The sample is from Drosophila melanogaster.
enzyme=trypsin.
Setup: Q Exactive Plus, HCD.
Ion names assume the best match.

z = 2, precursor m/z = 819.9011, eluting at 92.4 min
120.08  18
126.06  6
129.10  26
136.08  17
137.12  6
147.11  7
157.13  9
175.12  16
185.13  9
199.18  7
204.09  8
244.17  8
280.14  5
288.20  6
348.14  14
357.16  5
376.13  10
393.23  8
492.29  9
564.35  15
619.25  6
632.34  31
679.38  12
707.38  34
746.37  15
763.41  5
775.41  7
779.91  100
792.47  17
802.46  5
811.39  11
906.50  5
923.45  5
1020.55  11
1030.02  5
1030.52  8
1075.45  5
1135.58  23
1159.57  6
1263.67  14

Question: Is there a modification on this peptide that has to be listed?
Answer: Yes, record N-ethylmaleimide on C2.

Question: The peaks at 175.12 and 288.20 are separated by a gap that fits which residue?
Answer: The match is leucine or isoleucine (L/I): gap 113.08, residue mass 113.08.

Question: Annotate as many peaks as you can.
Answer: 175.12 [y1], 288.20 [y2], 564.35 [y4], 679.38 [y5], 906.50 [y7], 1020.55 [y8], 1135.58 [y9], 1263.67 [y10], 632.34 [y10^2], 746.37 [y11^2], 376.13 [b2], 619.25 [b4], 1075.45 [b8], 348.14 [a2], 811.39 [precursor-NH3^2], 357.16 [int(C(+125.05)K)], 120.08 [imm(F)], 136.08 [imm(Y)]

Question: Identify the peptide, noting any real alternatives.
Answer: FC(+125.05)KDNNLDYIIR (confidence 99%)

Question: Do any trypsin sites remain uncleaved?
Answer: The sequence shows 1: after K3.